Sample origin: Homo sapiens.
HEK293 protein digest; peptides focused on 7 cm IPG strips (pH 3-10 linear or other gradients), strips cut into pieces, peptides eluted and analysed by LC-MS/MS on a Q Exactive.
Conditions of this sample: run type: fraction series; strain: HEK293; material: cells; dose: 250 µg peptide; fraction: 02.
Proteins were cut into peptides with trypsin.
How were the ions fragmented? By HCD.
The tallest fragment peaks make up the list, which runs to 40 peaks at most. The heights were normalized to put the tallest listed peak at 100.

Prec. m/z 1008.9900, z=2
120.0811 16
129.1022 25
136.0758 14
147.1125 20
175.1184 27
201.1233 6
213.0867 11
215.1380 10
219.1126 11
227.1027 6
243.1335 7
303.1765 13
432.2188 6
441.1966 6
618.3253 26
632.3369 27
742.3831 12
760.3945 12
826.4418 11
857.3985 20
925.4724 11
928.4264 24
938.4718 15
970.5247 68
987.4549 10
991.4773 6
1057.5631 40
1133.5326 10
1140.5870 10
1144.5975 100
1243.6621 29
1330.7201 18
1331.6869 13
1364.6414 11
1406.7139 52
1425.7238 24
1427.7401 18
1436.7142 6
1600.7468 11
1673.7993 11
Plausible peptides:
  ETIDNNSVSSPLQSLQ[Deamidated]QR | 95%
Modifications: deamidation on Q16 | Molecular formula: C82H137N25O34 | Error: -5.2 ppm | Matched intensity: 50% | Measured neutral mass: 2015.965 Da | Stretches of unproven order: E1-I3, D4-S7, P11-L12, S14-L15
Annotation: 175.1184 (y1) | 201.1233 (internal-SL) | 213.0867 (b2-H2O) | 215.1380 (internal-TI) | 243.1335 (internal-LQ[Deamidated]) | 303.1765 (y2) | 432.2188 (y3) | 441.1966 (b4-H2O) | 632.3369 (y5) | 742.3831 (y6-H2O) | 760.3945 (y6) | 970.5247 (y8) | 1057.5631 (y9) | 1144.5975 (y10) | 1243.6621 (y11) | 1673.7993 (y15)